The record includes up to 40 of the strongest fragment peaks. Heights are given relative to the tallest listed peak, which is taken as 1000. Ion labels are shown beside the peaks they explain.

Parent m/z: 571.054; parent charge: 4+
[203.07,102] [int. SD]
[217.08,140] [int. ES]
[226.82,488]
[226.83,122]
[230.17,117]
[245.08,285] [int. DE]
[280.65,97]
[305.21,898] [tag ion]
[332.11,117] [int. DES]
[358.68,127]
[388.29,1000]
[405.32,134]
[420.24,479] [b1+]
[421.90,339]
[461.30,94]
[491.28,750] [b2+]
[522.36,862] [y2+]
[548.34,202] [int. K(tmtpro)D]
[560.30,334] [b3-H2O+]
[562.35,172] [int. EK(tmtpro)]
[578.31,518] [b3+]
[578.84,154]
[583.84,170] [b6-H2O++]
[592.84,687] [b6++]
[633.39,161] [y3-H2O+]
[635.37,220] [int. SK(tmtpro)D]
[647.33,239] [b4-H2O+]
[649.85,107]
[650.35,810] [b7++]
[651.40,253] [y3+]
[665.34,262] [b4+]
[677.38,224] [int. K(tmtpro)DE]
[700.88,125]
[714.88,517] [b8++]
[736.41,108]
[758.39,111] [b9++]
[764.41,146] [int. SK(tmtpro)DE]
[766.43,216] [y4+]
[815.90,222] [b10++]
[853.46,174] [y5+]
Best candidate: (tmtpro)-DASSSK(tmtpro)DESDEK(tmtpro)A (confidence 0.99)
Modified residues: a TMTpro tag on the N-terminus, a TMTpro tag on K6 and a TMTpro tag on K12
Monoisotopic mass: 2280.1903 Da
Bonds covered: 10 of 12
From protein: Uncharacterized protein (Bd1924, Q6MLT1)
Protein positions: 113-125
Order not fixed by the main ion series: S5-K6, K12-A13

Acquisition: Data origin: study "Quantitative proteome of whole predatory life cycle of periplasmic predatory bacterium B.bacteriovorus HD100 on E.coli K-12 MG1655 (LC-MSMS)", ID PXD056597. Species sampled: Bdellovibrio bacteriovorus HD100. Sample conditions: strain: HD100 and K-12 MG1655; material: cell pellet; genotype: wild type; medium: Ca/HEPES buffer. Proteins were digested with trypsin. Analysis was carried out on Orbitrap Fusion Lumos.